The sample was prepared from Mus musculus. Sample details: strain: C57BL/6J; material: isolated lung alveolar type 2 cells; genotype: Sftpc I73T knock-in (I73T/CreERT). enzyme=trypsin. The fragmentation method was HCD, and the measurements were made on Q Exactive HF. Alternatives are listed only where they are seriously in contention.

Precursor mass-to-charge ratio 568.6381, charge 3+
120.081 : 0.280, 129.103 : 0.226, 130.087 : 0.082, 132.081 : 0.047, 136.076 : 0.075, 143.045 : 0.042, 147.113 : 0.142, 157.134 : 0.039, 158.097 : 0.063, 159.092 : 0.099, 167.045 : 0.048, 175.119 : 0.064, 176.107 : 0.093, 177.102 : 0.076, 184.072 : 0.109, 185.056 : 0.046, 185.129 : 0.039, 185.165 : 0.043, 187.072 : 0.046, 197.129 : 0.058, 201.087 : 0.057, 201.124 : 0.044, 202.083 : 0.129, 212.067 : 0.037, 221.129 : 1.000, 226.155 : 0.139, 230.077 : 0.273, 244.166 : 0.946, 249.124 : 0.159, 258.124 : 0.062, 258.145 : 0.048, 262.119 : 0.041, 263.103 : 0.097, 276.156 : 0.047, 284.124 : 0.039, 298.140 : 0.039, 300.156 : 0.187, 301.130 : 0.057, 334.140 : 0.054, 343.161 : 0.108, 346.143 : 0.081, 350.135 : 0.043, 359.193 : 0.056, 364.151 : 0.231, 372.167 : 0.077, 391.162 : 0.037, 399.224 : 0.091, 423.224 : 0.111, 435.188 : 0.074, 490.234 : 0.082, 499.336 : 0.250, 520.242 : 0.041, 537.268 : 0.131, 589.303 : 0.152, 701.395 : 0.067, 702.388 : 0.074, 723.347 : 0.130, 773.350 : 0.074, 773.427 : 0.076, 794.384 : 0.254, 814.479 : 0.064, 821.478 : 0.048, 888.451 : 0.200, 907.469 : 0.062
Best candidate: QIAEAYDVLSDPVKR (90%)
Modified residues: none | Monoisotopic mass: 1702.8890 Da | Precursor mass error: +2.0 ppm | Cleavages seen: 4 of 14 | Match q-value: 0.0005 | Species: Mus musculus | Precursor neutral mass: 1702.892 Da | Residues whose order the peaks leave open: Q1-V8, S10-D11, P12-K14
Labelled peaks:
175.12 y1+
499.34 y4+
701.40 y6+
814.48 y7+
399.22 y7-NH3++
773.35 b7-H2O+
136.08 Imm-Y
Probably co-isolated: NDIAWNFEK/2 at m/z 568.77, with y1+ 147.11, b2+ 230.08, y2+ 276.16, b3+ 343.16, y3+ 423.22, y4+ 537.27, y5+ 723.35, y6+ 794.38, y7+ 907.47